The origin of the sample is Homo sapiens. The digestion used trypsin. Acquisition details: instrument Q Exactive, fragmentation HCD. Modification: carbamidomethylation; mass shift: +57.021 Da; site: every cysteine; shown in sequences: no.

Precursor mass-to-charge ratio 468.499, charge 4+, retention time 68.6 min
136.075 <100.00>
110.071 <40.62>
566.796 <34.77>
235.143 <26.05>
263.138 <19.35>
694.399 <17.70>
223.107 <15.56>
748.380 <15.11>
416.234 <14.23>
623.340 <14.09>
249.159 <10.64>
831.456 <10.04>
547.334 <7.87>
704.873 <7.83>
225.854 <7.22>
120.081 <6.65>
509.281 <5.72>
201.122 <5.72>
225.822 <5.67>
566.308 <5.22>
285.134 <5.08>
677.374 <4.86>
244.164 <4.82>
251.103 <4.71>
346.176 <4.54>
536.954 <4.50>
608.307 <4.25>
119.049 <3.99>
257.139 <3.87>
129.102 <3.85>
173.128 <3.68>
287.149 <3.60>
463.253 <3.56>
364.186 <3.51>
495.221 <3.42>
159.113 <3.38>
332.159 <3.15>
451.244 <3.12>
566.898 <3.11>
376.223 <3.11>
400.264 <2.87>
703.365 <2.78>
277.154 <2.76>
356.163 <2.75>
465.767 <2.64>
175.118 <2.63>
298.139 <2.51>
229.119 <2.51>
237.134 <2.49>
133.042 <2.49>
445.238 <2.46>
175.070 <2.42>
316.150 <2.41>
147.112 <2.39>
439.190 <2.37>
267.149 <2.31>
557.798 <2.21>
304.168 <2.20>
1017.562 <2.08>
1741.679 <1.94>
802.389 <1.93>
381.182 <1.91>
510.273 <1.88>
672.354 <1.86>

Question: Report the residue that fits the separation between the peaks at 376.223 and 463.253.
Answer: Between the peaks lies a gap of 87.030, matching serine (S), for which the residue mass is 87.032.

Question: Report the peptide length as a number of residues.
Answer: A total of 15 residues.

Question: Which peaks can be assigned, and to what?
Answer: 147.112 = y1, 244.164 = y2, 400.264 = y3, 547.334 = y4, 694.399 = y5, 831.456 = y6, 416.234 = y6(2+), 465.767 = y7(2+), 1017.562 = y8, 509.281 = y8(2+), 566.796 = y9(2+), 623.340 = y10(2+), 704.873 = y11(2+), 748.380 = y12(2+), 536.954 = y13(3+), 263.138 = b2, 376.223 = b3, 463.253 = b4, 129.102 = y1-18, 677.374 = y5-17, 557.798 = y9-18(2+), 445.238 = b4-18, 608.307 = b5-18, 235.143 = a2, 173.128 = int(IS-28), 201.122 = int(IS), 223.107 = int(SY-28), 229.119 = int(LD), 237.134 = int(VH), 249.159 = int(YI-28), 251.103 = int(SY), 257.139 = int(HF-28), 277.154 = int(YI), 285.134 = int(HF), 298.139 = int(LDS-18), 316.150 = int(LDS), 346.176 = int(YIS-18), 364.186 = int(YIS), 439.190 = int(DSVH), 451.244 = int(FFR), 110.071 = H immonium, 120.081 = F immonium, 136.075 = Y immonium

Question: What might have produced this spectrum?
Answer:
1) VYISYLDSVHFFRPK (confident, 99%)